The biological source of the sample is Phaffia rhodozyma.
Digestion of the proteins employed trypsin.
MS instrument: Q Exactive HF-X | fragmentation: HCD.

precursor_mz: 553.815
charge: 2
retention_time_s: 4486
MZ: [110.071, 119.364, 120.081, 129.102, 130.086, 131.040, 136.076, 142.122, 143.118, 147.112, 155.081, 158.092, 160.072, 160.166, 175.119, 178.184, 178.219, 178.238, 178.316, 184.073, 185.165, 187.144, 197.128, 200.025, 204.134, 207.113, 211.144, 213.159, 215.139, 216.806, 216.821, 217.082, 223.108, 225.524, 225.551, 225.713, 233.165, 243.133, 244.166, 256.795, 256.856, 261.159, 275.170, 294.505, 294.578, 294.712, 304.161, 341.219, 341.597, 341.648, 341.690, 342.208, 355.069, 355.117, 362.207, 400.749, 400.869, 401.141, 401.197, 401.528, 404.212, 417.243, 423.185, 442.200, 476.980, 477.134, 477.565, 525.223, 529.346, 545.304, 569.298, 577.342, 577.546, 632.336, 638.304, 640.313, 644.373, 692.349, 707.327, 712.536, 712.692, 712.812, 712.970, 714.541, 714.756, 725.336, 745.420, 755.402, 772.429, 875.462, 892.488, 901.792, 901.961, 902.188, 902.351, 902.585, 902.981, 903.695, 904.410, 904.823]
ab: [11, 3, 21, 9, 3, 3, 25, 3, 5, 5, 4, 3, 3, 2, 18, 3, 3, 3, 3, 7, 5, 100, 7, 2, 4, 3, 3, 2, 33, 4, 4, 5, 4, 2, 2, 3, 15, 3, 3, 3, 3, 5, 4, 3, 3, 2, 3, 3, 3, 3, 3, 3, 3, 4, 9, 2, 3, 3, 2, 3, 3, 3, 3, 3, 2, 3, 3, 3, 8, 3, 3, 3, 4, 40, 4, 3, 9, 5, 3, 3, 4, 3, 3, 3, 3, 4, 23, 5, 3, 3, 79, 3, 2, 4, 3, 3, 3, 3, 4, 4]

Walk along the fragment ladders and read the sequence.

The precursor m/z of 553.815 at charge 2+ translates to a neutral mass of 1105.615 Da.

From a start of water plus a proton (19.018), the y ions read from the C-terminal end:
y1 175.119: +156.101 = R
y2 304.161: +129.042 = E
y3 417.243: +113.082 = L/I
y4 545.304: +128.061 = Q
y5 632.336: +87.032 = S
y6 745.420: +113.084 = L/I
y7 892.488: +147.068 = F
Subtract the last y ion from the whole peptide (MH+): 214.13 = tentatively L/I + T, order unknown

Take a proton (1.007) as the start and read the b series from the N-terminus:
b2 215.139: +214.132 = tentatively L/I + T, order unknown
b3 362.207: +147.068 = F

Combined: [gap 214.132]FLSQLER. These steps give only the mass of each gap. L = Leu or Ile.

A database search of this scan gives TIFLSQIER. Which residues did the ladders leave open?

- TI: calculated 214.132, observed 214.132
The whole peptide comes to 1105.613 Da, against 1105.615 measured.

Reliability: confident
Peak annotations: 120.081 is immonium F, 158.092 is y1-NH3, 175.119 is y1, 187.144 is a2, 197.128 is b2-H2O, 215.139 is b2, 233.165 is internal IF-CO, 243.133 is internal IE, 261.159 is internal IF, 304.161 is y2, 362.207 is b3, 417.243 is y3, 545.304 is y4, 632.336 is y5, 745.420 is y6, 875.462 is y7-NH3, 892.488 is y7